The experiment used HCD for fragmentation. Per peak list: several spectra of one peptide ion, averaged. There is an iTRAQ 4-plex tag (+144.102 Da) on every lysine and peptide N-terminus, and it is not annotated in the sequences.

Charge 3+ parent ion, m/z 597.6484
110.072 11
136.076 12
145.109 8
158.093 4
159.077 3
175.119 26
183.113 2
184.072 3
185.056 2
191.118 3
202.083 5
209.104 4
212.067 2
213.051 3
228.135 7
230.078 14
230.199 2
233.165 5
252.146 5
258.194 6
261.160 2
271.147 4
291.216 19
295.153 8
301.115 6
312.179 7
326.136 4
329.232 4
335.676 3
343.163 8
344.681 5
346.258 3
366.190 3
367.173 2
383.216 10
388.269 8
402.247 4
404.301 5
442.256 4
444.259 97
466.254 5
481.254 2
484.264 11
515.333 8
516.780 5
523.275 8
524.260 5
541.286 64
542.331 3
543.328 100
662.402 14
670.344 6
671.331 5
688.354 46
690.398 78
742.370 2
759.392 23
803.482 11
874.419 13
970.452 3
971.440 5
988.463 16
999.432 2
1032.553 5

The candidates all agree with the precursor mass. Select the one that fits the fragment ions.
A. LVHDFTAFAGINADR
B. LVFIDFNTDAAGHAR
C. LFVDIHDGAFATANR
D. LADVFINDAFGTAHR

Selected: D, LADVFINDAFGTAHR. Number of matched b and y ions: 2 for A, 3 for B, 2 for C and 18 for D.

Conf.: firm
Annotation: 110.072: immonium H, 145.109: intact tag, 158.093: y1-NH3, 159.077: GT internal, 175.119: y1, 202.083: ND-CO internal, 209.104: AH internal, 228.135: IN internal, 230.078: ND internal, 230.199: a1, 233.165: FI-CO internal, 258.194: b1, 261.160: FI internal, 271.147: y5++, 295.153: y2-NH3, 301.115: NDA internal, 312.179: y2, 329.232: b2, 335.676: y6-H2O++, 343.163: IND internal, 344.681: y6++, 366.190: y3-NH3, 367.173: GTAH internal, 383.216: y3, 444.259: b3, 466.254: y4-H2O, 484.264: y4, 515.333: a4, 523.275: y5-H2O, 524.260: y5-NH3, 541.286: y5, 543.328: b4, 662.402: a5, 670.344: y6-H2O, 671.331: y6-NH3, 688.354: y6, 690.398: b5, 742.370: y7-NH3, 759.392: y7, 803.482: b6, 874.419: y8, 970.452: y9-H2O, 971.440: y9-NH3, 988.463: y9, 1032.553: b8